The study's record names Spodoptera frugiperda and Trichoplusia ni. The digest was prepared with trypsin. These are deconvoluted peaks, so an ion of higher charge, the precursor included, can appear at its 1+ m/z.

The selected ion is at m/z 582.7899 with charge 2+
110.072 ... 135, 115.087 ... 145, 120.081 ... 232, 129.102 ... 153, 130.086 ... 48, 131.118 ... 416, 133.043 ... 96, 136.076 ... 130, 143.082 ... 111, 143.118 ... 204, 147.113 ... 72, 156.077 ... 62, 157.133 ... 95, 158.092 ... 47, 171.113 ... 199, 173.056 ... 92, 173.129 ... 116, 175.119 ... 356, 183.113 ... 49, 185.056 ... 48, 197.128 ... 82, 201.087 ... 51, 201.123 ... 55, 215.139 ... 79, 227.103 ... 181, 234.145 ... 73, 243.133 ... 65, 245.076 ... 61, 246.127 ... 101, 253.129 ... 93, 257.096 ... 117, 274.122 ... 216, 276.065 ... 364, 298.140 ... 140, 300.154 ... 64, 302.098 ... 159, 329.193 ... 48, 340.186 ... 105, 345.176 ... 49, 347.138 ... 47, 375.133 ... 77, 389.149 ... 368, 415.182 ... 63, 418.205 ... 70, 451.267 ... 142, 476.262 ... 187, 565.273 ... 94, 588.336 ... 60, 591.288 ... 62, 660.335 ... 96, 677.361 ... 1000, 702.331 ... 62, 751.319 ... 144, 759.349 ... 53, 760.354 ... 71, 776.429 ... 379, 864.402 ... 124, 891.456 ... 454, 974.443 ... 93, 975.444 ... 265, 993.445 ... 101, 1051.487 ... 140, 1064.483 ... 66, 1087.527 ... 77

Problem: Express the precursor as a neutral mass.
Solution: It is 1163.565 Da, since (m/z − 1.00728) × 2 gives that value.

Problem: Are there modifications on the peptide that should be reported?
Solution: Yes. To report: carbamidomethylation on C2.

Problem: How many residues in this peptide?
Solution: Its length is 9 residues.

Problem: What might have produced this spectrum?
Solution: {"LC[Carbamidomethyl]DVPEIYR": "firm, 99%"}

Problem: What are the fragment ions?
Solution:
677.361  y5
891.456  y7
776.429  y6
389.149  b3
175.119  y1
274.122  b2
451.267  y3
1051.487  y8
136.076  Imm-Y
340.186  int PEI
246.127  a2
660.335  y5-NH3
133.043  Imm-C(cam)
375.133  int C[Carbamidomethyl]DV
158.092  y1-NH3

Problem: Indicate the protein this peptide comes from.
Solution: SFRICE_001005 (SFRICE_001005, A0A2H1W092, Spodoptera frugiperda), residues 705 to 713; it is shared, with other genes numbering 1.

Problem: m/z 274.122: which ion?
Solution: Ion: b2. m/z: 274.122. Corresponds to the first 2 residues (LC), charge 1+.